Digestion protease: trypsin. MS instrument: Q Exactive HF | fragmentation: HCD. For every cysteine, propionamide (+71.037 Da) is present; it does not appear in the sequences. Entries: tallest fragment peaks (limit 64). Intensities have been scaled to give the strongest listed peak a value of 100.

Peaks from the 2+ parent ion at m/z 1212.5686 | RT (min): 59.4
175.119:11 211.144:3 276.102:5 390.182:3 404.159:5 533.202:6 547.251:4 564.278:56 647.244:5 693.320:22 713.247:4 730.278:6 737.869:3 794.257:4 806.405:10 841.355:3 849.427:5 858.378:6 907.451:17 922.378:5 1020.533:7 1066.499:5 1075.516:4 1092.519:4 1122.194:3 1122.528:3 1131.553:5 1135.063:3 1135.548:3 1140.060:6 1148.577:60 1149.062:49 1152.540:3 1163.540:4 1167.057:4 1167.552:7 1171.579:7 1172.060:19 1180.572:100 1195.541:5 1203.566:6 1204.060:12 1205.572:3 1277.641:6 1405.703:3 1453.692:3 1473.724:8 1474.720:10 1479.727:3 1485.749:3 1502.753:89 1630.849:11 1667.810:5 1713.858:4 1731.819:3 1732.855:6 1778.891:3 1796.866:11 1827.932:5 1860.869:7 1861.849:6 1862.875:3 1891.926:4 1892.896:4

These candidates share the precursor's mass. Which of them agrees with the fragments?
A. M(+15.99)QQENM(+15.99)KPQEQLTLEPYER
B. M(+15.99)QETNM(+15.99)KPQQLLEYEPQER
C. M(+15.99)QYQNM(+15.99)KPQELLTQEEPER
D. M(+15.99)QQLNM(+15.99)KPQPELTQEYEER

Candidate A, M(+15.99)QQENM(+15.99)KPQEQLTLEPYER.

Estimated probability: 99%
Ions assigned: y1 at 175.119 | b2 at 276.102 | int. NM(+15.99)K at 390.182 | b3 at 404.159 | b4 at 533.202 | y4-NH3 at 547.251 | y4 at 564.278 | b5 at 647.244 | y5 at 693.320 | y6 at 806.405 | b7-CH4SO at 858.378 | y7 at 907.451 | b7 at 922.378 | y8 at 1020.533 | y17-NH3(2+) at 1066.499 | p-CH4SO(2+) at 1180.572 | p-H2O(2+) at 1203.566 | p-NH3(2+) at 1204.060 | y10 at 1277.641 | y11 at 1405.703 | y12 at 1502.753 | y13 at 1630.849 | b14-CH4SO at 1667.810 | b14 at 1731.819 | y15-CH4SO at 1827.932 | b15 at 1860.869 | y15 at 1891.926